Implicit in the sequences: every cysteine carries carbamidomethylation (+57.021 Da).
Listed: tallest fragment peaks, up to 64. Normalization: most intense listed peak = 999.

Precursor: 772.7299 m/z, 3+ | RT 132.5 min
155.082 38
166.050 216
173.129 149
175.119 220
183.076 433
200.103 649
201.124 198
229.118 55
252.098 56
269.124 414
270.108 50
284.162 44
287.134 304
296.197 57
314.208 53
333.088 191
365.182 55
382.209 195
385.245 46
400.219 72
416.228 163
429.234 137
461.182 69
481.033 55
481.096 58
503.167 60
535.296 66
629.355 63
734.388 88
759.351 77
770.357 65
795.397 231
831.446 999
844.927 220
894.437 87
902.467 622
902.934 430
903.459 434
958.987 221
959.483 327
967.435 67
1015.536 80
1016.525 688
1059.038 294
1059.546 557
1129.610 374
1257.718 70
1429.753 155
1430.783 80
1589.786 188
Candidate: AQSLIDVCGDKLNAPAQNFVR
ID confidence: 0.99
PTMs: only the fixed ones | Formula: C99H162N30O32S | Precursor mass error: -0.6 ppm | Explained intensity: 76% | Backbone bonds with an ion: 13 of 20 | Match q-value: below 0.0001 | Source protein: ATP synthase subunit delta (atpH, Q9HT17) | Order taken from the database: A1-Q2, I5-D6, G9-D10, N13-A14, A16-Q17, N18-V20
Peak assignments: 173.129 int. SL-CO, 175.119 y1, 183.076 b2-NH3, 200.103 b2, 201.124 int. SL, 229.118 int. ID, 269.124 b3-H2O, 270.108 b3-NH3, 287.134 b3, 296.197 int. SLI-H2O, 314.208 int. SLI, 333.088 int. CGD, 382.209 b4-H2O, 400.219 b4, 416.228 y7++, 429.234 int. SLID, 461.182 int. CGDK, 535.296 y4, 629.355 y11++, 734.388 y6, 795.397 y14++, 831.446 y7, 844.927 y15++, 958.987 y17++, 959.483 y17++ M+1, 1015.536 y18++, 1016.525 y9, 1059.038 y19++, 1059.546 y19++ M+1, 1129.610 y10, 1257.718 y11, 1429.753 y13, 1589.786 y14

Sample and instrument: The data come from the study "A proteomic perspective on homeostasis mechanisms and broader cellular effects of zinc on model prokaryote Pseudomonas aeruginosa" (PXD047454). The biological source of the sample is Pseudomonas aeruginosa PAO1. The sample: material: cells; medium: M9 minimal medium; time: 16 h (mid-log phase). Digestion of the proteins employed trypsin. Spectra were acquired on Q Exactive.